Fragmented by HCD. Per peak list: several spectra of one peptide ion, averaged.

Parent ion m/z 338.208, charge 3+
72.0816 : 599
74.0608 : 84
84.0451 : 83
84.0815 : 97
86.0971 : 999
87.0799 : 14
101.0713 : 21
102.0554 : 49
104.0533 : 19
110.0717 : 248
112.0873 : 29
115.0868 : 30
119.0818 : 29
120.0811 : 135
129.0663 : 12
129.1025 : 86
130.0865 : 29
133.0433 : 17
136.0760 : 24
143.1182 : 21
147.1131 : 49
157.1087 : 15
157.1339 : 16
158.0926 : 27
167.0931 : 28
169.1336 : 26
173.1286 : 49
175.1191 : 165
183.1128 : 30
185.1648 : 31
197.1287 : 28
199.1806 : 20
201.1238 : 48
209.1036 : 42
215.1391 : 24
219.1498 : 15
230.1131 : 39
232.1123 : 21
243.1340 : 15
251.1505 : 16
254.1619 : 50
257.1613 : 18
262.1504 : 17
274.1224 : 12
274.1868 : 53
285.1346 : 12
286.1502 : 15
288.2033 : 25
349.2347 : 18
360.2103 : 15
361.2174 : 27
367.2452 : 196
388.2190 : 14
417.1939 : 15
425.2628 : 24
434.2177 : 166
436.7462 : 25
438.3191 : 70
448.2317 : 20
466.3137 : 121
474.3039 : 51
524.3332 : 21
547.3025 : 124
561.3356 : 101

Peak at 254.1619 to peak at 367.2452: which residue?
The separation is 113.0833, consistent with leucine or isoleucine (L/I) at residue mass 113.0841.

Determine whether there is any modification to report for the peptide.
Yes (carbamidomethylation on C6).

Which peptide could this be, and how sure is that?
RPLVLC[Carbamidomethyl]VR (confidence 0.99)

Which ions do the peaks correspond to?
immonium V = 72.0816; immonium L/I = 86.0971; immonium R-NH3 = 112.0873; immonium C(cam) = 133.0433; y1-H2O+ = 157.1087; y1-NH3+ = 158.0926; y1+ = 175.1191; b2+ = 254.1619; y2-NH3+ = 257.1613; LC[Carbamidomethyl] internal = 274.1224; y2+ = 274.1868; b3-H2O+ = 349.2347; b3+ = 367.2452; y3-NH3+ = 417.1939; y3+ = 434.2177; a4+ = 438.3191; b4+ = 466.3137; y4+ = 547.3025

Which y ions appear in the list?
y1, y2, y3 and y4.

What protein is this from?
Flavin prenyltransferase UbiX (ubiX, P0AG03), residues 116 to 123.